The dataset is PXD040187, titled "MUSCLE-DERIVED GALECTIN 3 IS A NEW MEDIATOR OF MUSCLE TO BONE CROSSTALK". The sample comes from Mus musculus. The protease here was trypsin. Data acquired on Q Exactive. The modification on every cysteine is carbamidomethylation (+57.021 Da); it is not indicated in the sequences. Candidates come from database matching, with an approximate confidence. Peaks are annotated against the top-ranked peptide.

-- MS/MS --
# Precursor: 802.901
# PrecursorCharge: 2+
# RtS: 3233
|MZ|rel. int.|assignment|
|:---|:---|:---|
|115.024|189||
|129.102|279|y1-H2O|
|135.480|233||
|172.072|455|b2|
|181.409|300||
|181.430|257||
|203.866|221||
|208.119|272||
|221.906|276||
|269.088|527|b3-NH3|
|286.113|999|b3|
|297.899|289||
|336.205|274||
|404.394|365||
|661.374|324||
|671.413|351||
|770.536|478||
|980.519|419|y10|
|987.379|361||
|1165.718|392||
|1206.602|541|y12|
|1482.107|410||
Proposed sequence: NGNLPEFGDAIATASK
ID confidence: probable
Chemical formula: C69H109N19O25
Bond coverage: 4 of 15
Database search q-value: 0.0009
Protein match: Talin-1 (Tln1, P26039)
Stretches of unproven order: N1-G2, P5-E6, F7-K16